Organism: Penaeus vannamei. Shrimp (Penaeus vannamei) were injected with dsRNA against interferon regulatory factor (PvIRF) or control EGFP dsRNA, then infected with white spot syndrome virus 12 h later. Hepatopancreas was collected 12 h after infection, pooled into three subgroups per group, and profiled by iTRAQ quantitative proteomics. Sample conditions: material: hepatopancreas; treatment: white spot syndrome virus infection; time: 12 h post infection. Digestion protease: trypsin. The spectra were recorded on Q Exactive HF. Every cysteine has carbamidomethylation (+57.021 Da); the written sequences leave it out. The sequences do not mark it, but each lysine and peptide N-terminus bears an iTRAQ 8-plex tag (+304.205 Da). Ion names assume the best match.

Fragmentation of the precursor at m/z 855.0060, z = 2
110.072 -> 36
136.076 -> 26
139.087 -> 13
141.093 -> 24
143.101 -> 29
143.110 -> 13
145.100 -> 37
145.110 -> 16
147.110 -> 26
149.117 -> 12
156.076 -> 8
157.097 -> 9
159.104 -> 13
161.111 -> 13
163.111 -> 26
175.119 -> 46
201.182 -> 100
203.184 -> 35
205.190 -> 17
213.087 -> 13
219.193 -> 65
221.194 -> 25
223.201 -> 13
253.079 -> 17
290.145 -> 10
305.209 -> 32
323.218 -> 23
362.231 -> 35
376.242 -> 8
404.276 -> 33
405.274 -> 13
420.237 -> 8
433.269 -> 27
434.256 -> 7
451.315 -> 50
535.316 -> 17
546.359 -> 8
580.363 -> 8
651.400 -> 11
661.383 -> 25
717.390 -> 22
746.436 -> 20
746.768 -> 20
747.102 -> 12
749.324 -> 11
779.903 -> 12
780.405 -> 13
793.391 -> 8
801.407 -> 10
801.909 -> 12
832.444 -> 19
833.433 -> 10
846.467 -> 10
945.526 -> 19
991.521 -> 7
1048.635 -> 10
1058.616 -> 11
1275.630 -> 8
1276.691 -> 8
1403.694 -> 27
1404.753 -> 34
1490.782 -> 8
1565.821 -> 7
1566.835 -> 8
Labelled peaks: 451.315 -> y1 +K, 580.363 -> y2 +E, 651.400 -> y3 +A, 1048.635 -> y7, 362.231 -> b1 +G, 433.269 -> b2 +A, 546.359 -> b3 +L, 661.383 -> b4 +D, 832.444 -> b6 +GN, 945.526 -> b7 +L, 1058.616 -> b8 +L, 405.274 -> a2
Matches: {"GALDGNLLAEK": "secure"}
Modifications: only the fixed ones
Chemical formula: C61[13C]14H129N19[15N]2O23
Error: -0.4 ppm
Intensity explained: 19%
Backbone bonds with an ion: 9 of 10
Observed mass: 1707.997 Da